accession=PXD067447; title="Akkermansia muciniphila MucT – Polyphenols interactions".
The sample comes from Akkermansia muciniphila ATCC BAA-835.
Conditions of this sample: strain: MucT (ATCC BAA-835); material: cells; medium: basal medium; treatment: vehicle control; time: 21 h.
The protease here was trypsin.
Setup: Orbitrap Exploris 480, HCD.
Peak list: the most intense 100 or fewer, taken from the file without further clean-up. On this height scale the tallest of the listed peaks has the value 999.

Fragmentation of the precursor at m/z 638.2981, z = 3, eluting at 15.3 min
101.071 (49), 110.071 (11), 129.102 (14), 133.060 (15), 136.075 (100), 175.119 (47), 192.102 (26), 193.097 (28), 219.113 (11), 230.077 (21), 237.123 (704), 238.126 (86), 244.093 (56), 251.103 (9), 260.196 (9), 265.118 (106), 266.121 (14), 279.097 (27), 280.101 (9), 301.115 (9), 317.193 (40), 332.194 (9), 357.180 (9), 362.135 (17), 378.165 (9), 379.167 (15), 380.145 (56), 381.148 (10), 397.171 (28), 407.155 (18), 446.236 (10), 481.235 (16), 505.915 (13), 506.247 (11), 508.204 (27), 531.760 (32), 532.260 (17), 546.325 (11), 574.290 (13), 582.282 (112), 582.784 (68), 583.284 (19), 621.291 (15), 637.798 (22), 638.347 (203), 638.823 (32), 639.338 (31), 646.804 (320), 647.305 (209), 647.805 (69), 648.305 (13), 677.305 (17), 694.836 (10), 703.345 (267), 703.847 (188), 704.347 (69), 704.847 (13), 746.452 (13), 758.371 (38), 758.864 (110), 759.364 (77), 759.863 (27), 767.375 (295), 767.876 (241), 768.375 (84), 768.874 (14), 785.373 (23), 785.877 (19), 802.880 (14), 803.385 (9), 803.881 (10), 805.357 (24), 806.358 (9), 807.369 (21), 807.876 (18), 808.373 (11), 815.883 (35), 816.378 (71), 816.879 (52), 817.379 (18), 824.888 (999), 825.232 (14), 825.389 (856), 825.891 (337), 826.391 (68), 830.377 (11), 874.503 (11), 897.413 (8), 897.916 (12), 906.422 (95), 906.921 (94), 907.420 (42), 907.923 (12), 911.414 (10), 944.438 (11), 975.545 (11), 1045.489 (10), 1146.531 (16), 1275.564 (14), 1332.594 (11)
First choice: TYDQIETTRQCQEAAR (confidence 99%)
Mods: none; Chemical formula: C77H125N25O30S; Calculated monoisotopic mass: 1911.8745 Da; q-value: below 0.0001; Source protein: Aminoglycoside phosphotransferase domain-containing protein (Amuc_0030, B2UL88); Residues: 120-135; Precursor neutral mass: 1911.872 Da; Stretches of unproven order: none
Identified fragments: immonium Q at 101.071 | immonium Y at 136.075 | y1 at 175.119 | a2 at 237.123 | a2 13C at 238.126 | int(DQ) at 244.093 | int(YD-CO) at 251.103 | b2 at 265.118 | b2 13C at 266.121 | int(YD) at 279.097 | int(YD) 13C at 280.101 | y3 at 317.193 | b3-H2O at 362.135 | b3 at 380.145 | b3 13C at 381.148 | int(YDQ) at 407.155 | y4 at 446.236 | y8++ at 481.235 | b4 at 508.204 | y9++ at 531.760 | y9++ 13C at 532.260 | y5 at 574.290 | y10++ at 582.282 | y10++ 13C at 582.784 | y10++ 13C2 at 583.284 | b5 at 621.291 | y11++ at 646.804 | y11++ 13C at 647.305 | y11++ 13C2 at 647.805 | y11++ 13C3 at 648.305 | y6 at 677.305 | y12-NH3++ at 694.836 | y12++ at 703.345 | y12++ 13C at 703.847 | y12++ 13C2 at 704.347 | y12++ 13C3 at 704.847 | y13-H2O++ at 758.371 | y13-NH3++ at 758.864 | y13-NH3++ 13C at 759.364 | y13-NH3++ 13C2 at 759.863 | y13++ at 767.375 | y13++ 13C at 767.876 | y13++ 13C2 at 768.375 | y13++ 13C3 at 768.874 | y7 at 805.357 | y7 13C at 806.358 | y14-H2O++ at 815.883 | y14-NH3++ at 816.378 | y14-NH3++ 13C at 816.879 | y14-NH3++ 13C2 at 817.379 | y14++ at 824.888 | y14++ 13C at 825.389 | y14++ 13C2 at 825.891 | y14++ 13C3 at 826.391 | y15-H2O++ at 897.413 | y15-H2O++ 13C at 897.916 | y15++ at 906.422 | y15++ 13C at 906.921 | y15++ 13C2 at 907.420 | y15++ 13C3 at 907.923 | y8-NH3 at 944.438 | y9-NH3 at 1045.489 | y10-NH3 at 1146.531 | y11-NH3 at 1275.564